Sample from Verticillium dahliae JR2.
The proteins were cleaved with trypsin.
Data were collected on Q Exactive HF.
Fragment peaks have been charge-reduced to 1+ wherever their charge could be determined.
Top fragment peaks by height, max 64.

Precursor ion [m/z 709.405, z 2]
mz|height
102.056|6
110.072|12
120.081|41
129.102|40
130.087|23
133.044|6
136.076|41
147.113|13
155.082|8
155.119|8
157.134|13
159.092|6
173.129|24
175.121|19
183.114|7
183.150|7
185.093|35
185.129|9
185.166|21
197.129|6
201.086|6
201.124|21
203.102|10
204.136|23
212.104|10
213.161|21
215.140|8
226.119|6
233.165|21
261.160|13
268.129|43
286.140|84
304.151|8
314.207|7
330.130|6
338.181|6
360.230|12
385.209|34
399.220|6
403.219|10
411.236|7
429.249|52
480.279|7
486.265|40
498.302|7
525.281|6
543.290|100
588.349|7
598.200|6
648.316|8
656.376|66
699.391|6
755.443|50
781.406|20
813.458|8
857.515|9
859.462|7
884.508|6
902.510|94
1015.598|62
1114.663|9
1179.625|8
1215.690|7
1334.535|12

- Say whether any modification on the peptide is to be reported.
  No.

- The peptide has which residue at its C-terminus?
  Lysine, K.

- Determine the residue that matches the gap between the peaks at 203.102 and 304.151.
  The spacing comes out at 101.049. That corresponds to threonine (T), residue mass 101.048.

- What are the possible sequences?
  #1 TTTVLFVLGGPGAGK - very high, 99%

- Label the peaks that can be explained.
  y1 +K 147.113 | y2 +G 204.136 | y5 +PGA 429.249 | y6 +G 486.265 | y7 +G 543.290 | y8 +L 656.376 | y9 +V 755.443 | y10 +F 902.510 | y11 +L 1015.598 | y12 +V 1114.663 | b2 +TT 203.102 | b3 +T 304.151 | b4 +V 403.219 | y1-H2O 129.102 | y1-NH3 130.087 | b2-H2O 185.093 | b3-H2O 286.140 | b4-H2O 385.209 | b8-H2O 857.515 | internal GP 155.082 | internal TV-CO 173.129 | internal TV-H2O 183.114 | internal VL-CO 185.166 | internal TV 201.124 | internal GGP 212.104 | internal VL 213.161 | internal PGA 226.119 | internal LF-CO 233.165 | internal LF 261.160 | internal TVL 314.207 | internal VLF 360.230 | imm. F 120.081